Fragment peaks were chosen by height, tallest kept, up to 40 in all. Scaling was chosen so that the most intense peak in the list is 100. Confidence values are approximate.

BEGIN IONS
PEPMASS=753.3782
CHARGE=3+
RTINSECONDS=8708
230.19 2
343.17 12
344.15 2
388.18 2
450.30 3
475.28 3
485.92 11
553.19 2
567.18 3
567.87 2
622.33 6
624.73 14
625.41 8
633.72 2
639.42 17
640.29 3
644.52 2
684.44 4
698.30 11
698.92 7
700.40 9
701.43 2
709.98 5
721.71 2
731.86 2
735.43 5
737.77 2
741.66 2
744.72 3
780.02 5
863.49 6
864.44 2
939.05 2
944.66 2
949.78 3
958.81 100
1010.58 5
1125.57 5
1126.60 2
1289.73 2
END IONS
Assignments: y3 at 343.17 | y4 at 700.40 | y5 at 863.49 | y6 at 1010.58 | y7 at 1125.57 | b2 at 388.18 | b6^2 at 450.30 | b7^2 at 485.92 | b8^2 at 567.18 | b9^2 at 624.73 | b10^2 at 698.30 | b11^2 at 780.02 | b12^2 at 958.81 | b12^3 at 639.42 | y4 isotope at 701.43 | y5 isotope at 864.44 | y7 isotope at 1126.60
Assignment: (+229.16)-GTHMENAYDFYK(+229.16)PNL
Confidence in the match: very high
Formula: C97[13C]8H154N22[15N]2O29S
Precursor error: -5.1 ppm
Backbone bonds with an ion: 8 of 14
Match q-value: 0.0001
Observed mass: 2257.113 Da
Termini: one end was not made by the enzyme

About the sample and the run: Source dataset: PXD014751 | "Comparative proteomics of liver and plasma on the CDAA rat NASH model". Organism: Rattus norvegicus. Sample conditions: strain: Han Wistar (RjHan:WI); time: 12 weeks on diet; diet: CDAA and CSAA animals mixed in one TMT plex. Protein digestion was performed with trypsin. The spectra come from Orbitrap Fusion Lumos, and fragmentation was by CID. The fragment scans are low resolution (about ±0.5 m/z).